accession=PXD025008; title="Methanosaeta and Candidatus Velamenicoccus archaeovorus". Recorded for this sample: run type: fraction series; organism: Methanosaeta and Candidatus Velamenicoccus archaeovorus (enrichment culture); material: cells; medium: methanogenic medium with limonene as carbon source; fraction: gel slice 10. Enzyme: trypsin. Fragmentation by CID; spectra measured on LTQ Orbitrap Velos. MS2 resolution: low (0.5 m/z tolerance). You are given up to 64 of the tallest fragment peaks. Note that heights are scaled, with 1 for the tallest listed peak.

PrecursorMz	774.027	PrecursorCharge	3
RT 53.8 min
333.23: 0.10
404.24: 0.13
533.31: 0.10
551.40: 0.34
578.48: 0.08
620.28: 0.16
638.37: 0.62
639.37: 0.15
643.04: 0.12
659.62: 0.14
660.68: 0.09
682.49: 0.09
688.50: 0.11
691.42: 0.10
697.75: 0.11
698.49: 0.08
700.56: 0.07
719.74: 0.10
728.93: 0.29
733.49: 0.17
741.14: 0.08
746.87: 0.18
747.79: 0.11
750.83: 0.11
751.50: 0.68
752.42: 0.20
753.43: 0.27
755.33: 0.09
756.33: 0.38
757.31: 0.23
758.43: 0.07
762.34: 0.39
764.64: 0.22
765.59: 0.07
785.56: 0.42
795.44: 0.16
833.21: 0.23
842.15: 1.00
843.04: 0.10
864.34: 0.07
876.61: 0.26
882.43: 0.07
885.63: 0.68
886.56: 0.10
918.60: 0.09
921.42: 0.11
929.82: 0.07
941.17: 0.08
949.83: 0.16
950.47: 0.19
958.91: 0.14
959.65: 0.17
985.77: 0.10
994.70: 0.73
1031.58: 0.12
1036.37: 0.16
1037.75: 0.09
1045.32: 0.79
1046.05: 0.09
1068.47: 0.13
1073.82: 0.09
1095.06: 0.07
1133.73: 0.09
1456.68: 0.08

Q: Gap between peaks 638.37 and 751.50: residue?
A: Peak-to-peak difference 113.13; matches leucine or isoleucine (L/I), residue mass 113.08.

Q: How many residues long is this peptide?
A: Residues: 22.

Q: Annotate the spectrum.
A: 333.23 is y3 +TGR | 404.24 is y4 +A | 551.40 is y5 +F | 638.37 is y6 +S | 751.50 is y7 +I | 795.44 is b7 | 882.43 is b8 +S | 1068.47 is b10 +GE | 578.48 is b11^2 +S | 643.04 is b12^2 +E | 700.56 is b13^2 +D | 1456.68 is b14 +G | 728.93 is b14^2 | 785.56 is b15^2 +I | 842.15 is b16^2 +I | 885.63 is b17^2 +S | 958.91 is b18^2 +F | 994.70 is b19^2 +A | 1045.32 is b20^2 +T | 1073.82 is b21^2 +G | 533.31 is y5-H2O | 620.28 is y6-H2O | 733.49 is y7-H2O | 864.34 is b8-H2O | 876.61 is b17-H2O^2 | 682.49 is y13-H2O^2 or b6 | 691.42 is y13^2 or b13-H2O^2 | 921.42 is b9-H2O or y9 | 639.37 is y6 13C | 752.42 is y7 13C

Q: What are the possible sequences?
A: {"HAQESEISGESEDGIISFATGR": "99%"}